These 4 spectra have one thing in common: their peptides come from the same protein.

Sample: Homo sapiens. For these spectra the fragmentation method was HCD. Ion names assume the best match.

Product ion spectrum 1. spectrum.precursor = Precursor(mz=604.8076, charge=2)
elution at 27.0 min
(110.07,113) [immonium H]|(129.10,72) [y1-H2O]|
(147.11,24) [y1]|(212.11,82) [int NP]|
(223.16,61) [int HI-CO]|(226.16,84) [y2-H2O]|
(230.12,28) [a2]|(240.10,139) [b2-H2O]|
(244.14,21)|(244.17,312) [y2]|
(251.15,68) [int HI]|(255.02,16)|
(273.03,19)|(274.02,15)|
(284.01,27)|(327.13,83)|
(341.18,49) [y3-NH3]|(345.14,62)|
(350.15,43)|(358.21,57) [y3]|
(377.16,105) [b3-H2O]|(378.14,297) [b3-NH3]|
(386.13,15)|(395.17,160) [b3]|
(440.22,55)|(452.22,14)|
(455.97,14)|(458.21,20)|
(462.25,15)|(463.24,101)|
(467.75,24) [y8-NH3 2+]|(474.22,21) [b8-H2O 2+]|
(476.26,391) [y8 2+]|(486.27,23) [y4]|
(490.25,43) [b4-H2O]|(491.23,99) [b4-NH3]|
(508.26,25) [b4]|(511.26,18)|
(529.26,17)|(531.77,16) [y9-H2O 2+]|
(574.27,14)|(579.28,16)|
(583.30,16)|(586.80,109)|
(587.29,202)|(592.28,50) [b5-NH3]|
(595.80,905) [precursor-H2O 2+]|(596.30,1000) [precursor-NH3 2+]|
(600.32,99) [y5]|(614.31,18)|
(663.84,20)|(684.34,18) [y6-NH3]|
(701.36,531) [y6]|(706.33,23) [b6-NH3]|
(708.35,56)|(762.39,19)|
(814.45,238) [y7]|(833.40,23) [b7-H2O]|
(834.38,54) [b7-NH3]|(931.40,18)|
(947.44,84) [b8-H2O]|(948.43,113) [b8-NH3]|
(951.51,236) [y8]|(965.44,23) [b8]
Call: QEHITNQNPK (almost certain, 99%)

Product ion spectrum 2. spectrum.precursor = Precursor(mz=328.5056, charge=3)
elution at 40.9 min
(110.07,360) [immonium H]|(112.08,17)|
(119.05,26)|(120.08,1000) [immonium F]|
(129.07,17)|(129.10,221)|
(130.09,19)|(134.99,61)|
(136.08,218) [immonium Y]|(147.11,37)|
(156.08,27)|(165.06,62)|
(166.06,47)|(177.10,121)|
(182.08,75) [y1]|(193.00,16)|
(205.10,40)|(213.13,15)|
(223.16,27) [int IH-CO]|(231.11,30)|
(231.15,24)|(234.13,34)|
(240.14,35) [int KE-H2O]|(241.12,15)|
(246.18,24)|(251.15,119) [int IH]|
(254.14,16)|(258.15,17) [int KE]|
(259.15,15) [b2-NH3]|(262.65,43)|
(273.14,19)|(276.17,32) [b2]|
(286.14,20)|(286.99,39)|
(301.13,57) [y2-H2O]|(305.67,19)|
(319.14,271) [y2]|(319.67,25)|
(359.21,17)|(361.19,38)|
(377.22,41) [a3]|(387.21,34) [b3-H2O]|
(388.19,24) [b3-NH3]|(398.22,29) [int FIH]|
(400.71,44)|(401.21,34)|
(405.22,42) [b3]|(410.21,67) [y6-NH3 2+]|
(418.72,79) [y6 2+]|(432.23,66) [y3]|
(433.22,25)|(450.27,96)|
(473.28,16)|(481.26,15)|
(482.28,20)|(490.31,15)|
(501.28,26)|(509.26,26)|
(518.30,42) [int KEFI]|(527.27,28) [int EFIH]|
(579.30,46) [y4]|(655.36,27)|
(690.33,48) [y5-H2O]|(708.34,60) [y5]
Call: FKEFIHY (almost certain, 99%)

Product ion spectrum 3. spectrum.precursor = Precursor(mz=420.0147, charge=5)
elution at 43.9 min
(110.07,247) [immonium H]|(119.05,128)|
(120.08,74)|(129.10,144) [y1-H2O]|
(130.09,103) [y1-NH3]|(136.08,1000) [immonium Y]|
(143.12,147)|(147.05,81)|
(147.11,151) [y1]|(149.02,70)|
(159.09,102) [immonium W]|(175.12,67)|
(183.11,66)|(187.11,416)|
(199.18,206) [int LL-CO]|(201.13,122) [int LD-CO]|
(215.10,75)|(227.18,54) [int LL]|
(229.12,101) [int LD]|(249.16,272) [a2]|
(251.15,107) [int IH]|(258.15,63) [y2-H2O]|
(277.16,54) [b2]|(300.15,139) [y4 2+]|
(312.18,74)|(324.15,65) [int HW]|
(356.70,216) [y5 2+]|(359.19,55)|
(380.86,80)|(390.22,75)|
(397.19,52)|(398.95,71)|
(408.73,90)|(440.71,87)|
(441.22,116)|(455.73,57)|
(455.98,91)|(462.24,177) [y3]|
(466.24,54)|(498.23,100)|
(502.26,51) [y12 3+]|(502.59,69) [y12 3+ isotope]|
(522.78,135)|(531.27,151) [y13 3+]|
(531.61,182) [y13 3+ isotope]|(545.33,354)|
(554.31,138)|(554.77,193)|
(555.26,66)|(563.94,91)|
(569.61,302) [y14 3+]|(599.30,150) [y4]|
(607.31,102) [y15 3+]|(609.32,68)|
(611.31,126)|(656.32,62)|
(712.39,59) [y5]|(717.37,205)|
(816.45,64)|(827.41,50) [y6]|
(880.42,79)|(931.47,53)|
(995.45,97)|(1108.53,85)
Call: YLLDSHRPVGMDIHWEK (almost certain, 99%)

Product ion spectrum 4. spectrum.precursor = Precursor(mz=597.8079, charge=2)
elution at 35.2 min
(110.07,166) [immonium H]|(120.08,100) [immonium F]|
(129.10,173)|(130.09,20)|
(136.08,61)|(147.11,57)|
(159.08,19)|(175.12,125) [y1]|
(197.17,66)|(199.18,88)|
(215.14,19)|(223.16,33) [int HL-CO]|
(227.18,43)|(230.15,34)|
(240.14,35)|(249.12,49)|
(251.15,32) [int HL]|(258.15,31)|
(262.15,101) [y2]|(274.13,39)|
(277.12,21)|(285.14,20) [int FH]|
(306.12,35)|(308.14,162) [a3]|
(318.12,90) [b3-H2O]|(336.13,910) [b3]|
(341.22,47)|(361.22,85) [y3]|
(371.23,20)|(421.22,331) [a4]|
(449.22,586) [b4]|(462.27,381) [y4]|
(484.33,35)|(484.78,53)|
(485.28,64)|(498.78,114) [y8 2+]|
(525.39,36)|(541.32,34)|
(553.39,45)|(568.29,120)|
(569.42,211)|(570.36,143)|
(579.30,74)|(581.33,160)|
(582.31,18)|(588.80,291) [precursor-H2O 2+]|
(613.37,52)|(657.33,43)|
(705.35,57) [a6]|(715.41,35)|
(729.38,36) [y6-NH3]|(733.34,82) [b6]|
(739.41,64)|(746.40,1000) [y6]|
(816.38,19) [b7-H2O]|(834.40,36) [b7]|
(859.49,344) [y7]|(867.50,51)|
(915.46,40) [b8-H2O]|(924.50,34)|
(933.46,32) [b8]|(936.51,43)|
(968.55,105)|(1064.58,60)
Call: [-17.0265]-QSHLFHTVSR (almost certain, 99%)

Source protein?
Carbohydrate sulfotransferase 9 (CHST9, Q7L1S5).

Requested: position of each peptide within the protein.
QEHITNQNPK (74-83), QSHLFHTVSR (196-205), FKEFIHY (330-336), YLLDSHRPVGMDIHWEK (336-352).

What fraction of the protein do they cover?
That is 43 of 443 residues, so 10%.